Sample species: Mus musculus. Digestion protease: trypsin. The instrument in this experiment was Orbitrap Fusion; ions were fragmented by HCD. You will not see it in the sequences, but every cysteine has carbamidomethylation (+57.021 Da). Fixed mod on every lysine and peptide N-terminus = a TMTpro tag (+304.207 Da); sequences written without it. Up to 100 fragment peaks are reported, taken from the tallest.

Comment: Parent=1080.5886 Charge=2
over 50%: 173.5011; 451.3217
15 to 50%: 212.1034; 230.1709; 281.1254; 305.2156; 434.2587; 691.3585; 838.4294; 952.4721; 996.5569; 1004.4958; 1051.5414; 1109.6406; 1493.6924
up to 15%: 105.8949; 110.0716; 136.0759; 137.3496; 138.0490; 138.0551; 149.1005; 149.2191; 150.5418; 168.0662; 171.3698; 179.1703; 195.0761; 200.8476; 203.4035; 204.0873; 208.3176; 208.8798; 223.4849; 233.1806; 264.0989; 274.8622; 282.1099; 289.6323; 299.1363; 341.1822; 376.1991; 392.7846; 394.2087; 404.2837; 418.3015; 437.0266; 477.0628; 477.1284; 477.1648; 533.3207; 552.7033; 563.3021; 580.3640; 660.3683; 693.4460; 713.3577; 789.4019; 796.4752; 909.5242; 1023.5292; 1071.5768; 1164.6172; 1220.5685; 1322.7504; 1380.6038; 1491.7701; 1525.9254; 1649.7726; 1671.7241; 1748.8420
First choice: EEQFNVLSSELEK (0.99)
Mods: only the fixed ones; Elemental formula: C83[13C]14H156N18[15N]4O32; Calculated mass: 2159.1607 Da; Mass error: +0.9 ppm; From protein: CAP-Gly domain-containing linker protein 1 (Clip1, Q922J3); Taxon: Mus musculus; Observed mass: 2159.163 Da; Stretches of unproven order: S9-E10
Explained peaks:
305.2156,cleaved tag
434.2587,b1
451.3217,y1
563.3021,b2
580.3640,y2
691.3585,b3
693.4460,y3
838.4294,b4
909.5242,y5
952.4721,b5
996.5569,y6
1051.5414,b6
1071.5768,prec-H2O^2+
1109.6406,y7
1164.6172,b7
1322.7504,y9